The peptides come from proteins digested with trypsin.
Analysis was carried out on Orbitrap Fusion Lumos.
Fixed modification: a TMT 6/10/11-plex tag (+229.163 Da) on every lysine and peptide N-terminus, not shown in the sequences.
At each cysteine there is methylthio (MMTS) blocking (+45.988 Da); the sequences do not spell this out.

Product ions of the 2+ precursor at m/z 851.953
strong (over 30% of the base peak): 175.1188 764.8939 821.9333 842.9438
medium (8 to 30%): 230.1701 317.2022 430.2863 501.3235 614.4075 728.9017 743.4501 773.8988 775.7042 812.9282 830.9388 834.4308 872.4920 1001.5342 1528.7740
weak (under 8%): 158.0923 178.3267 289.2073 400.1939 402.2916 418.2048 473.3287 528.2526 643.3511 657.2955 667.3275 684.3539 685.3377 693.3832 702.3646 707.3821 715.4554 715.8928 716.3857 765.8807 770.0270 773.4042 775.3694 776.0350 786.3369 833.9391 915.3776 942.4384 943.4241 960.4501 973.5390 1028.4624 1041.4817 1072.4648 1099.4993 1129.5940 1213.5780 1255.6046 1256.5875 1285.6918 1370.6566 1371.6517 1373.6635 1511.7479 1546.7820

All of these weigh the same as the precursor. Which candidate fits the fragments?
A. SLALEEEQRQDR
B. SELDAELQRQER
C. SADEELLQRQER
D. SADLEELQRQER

A, namely SLALEEEQRQDR.

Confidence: 99%
Fragment ions:
158.0923  y1-NH3+
175.1188  y1+
230.1701  whole tag
289.2073  a1+
317.2022  b1+
400.1939  y3-H2O+
402.2916  a2+
418.2048  y3+
430.2863  b2+
473.3287  a3+
501.3235  b3+
528.2526  internal-QRQD
614.4075  b4+
643.3511  b9++
684.3539  y5-H2O+
685.3377  y5-NH3+
702.3646  y5+
707.3821  b10++
715.4554  a5+
743.4501  b5+
764.8939  b11++
842.9438  precursor-H2O++
872.4920  b6+
942.4384  y7-H2O+
943.4241  y7-NH3+
960.4501  y7+
973.5390  a7+
1001.5342  b7+
1072.4648  y8-NH3+
1129.5940  b8+
1255.6046  y10-H2O+
1256.5875  y10-NH3+
1285.6918  b9+
1511.7479  b11-NH3+
1528.7740  b11+